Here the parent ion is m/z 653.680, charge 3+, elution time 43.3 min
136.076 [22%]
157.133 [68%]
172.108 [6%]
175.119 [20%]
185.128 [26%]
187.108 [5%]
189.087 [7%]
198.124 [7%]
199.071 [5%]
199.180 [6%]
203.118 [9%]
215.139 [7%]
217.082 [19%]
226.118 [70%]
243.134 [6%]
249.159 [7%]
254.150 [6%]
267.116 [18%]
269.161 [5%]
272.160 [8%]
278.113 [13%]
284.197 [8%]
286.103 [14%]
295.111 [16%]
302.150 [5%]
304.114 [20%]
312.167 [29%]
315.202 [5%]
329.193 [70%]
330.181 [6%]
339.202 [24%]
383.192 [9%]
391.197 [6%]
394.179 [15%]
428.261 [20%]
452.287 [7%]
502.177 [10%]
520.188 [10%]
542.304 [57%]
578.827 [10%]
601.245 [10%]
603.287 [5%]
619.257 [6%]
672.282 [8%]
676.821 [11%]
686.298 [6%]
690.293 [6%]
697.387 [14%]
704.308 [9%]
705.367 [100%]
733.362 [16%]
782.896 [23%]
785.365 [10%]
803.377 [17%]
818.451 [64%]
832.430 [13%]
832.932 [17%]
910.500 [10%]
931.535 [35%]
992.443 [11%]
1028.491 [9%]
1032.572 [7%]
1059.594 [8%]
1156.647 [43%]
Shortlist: {"AISESTDVPQILYNVPGR": "secure"}
Modifications: none
Chemical formula: C86H139N23O29
Monoisotopic mass: 1958.0109 Da
Intensity explained: 73%
Backbone bonds with an ion: 12 of 17
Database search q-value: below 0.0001
Protein match: 4-hydroxy-tetrahydrodipicolinate synthase (dapA, B6EJT2)
Measured neutral mass: 1958.018 Da
Residues whose order the peaks leave open: A1-I2, E4-D7, P16-G17
Annotation:
| m/z | ion |
|---|---|
| 175.119 | y1 +R |
| 329.193 | y3 +PG |
| 428.261 | y4 +V |
| 542.304 | y5 +N |
| 705.367 | y6 +Y |
| 818.451 | y7 +L |
| 931.535 | y8 +I |
| 1059.594 | y9 +Q |
| 1156.647 | y10 +P |
| 578.827 | y10^2 |
| 185.128 | b2 +AI |
| 272.160 | b3 +S |
| 704.308 | b7 |
| 803.377 | b8 +V |
| 1028.491 | b10 +PQ |
| 312.167 | y3-NH3 |
| 254.150 | b3-H2O |
| 383.192 | b4-H2O |
| 686.298 | b7-H2O |
| 785.365 | b8-H2O |
| 157.133 | a2 |
| 189.087 | int ST |
| 198.124 | int PQ-CO |
| 199.071 | int SE-H2O |
| 217.082 | int SE |
| 226.118 | int PQ |
| 278.113 | int YN |
| 286.103 | int SES-H2O |
| 304.114 | int SES |
| 339.202 | int PQI |
| 391.197 | int LYN |
| 452.287 | int PQIL |
| 136.076 | immonium Y |

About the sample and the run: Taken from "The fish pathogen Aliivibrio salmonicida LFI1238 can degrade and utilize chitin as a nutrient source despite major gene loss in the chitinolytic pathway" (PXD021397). Sample origin: Aliivibrio salmonicida LFI1238. Experimental condition: strain: LFI1238; medium: minimal medium with 1% beta-chitin as sole carbon source; time: mid-exponential phase. Digestion was done with trypsin. Instrument used: Q Exactive. Fragmentation used: HCD.